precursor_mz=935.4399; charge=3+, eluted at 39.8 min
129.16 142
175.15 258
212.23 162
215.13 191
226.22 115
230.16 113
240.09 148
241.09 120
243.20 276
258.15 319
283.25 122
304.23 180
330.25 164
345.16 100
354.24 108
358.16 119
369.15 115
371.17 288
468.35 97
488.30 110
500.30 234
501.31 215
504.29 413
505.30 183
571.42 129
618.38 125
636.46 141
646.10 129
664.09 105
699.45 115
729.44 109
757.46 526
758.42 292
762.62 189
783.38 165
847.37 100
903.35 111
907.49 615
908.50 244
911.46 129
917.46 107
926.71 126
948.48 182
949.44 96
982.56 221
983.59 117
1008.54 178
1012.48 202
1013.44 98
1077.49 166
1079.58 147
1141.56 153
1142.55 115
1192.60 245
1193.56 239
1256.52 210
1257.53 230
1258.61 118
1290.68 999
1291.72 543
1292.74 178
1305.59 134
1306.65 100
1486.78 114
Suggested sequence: TRIEAGEPQC[+57.0215]DSAVPNATPC[+57.0215]QIAYR [99%]
PTMs: carbamidomethylation on C10 and carbamidomethylation on C20
Chemical formula: C116H186N36O41S2
Explained intensity: 53%
Bond coverage: 13 of 24
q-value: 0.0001
Protein's organism: Exaiptasia diaphana
Assignments:
  1290.68 y11
  907.49 y7
  1291.72 y11 iso1
  757.46 b7
  504.29 y4-18
  258.15 b2
  758.42 b7 iso1
  371.17 b3
  175.15 y1
  908.50 y7 iso1
  1193.56 y10
  500.30 b4
  1257.53 b11
  982.56 b9
  1008.54 y8
  240.09 b2-18
  1079.58 y9
  571.42 b5
  1258.61 b11 iso1
  983.59 b9 iso1
  699.45 b13-18(2+)
  230.16 a2
  729.44 a7
  354.24 b3-17

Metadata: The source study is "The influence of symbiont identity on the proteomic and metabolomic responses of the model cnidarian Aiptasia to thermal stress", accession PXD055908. Sampled organism(s): Exaiptasia diaphana. Proteins were subjected to digestion with trypsin. Precursors were fragmented using HCD; instrument: Orbitrap Fusion Lumos. Fragments were measured at unit resolution, so match them within 0.5 m/z.